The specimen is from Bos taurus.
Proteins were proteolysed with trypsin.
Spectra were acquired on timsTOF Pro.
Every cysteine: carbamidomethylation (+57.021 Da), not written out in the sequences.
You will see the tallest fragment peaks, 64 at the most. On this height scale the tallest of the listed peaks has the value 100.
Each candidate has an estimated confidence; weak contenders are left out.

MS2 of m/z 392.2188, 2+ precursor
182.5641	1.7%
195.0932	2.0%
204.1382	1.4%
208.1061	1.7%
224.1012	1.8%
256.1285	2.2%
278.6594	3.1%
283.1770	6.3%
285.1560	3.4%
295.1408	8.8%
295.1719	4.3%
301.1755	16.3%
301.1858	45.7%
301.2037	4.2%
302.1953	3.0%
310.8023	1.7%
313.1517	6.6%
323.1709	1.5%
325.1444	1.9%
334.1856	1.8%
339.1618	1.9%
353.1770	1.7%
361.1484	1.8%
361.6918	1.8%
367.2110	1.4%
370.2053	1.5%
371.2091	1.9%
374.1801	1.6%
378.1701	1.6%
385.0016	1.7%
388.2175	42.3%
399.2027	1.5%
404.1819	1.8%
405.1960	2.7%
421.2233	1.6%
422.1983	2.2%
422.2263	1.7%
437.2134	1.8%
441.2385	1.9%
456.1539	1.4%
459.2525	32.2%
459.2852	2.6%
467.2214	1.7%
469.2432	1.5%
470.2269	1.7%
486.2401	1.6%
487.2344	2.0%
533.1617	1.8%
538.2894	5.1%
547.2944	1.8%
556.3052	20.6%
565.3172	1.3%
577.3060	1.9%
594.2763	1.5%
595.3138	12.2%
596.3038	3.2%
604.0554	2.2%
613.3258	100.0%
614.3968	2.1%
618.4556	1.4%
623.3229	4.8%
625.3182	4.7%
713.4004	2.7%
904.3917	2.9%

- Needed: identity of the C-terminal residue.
  The residue is lysine (K).

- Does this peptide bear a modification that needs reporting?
  No, nothing to report.

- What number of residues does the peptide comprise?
  It has 9 residues.

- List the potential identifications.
  AVGPASPGK (0.99)

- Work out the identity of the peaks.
  204.1382	y2
256.1285	PAS internal
278.6594	y6++
283.1770	y3-H2O
301.1858	y3
313.1517	GPAS internal
370.2053	y4-H2O
388.2175	y4
441.2385	y5-H2O
459.2525	y5
538.2894	y6-H2O
556.3052	y6
595.3138	y7-H2O
596.3038	y7-NH3
613.3258	y7

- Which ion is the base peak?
  Identity of m/z 613.3258: y7 - the last 7 residues (GPASPGK), charge 1+.

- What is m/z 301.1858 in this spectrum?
  The peak at m/z 301.1858 is y3: the last 3 residues (PGK), charge 1+.

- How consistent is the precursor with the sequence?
  The calculated m/z is 392.2216, so the error is -7.1 ppm.

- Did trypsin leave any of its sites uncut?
  There are none.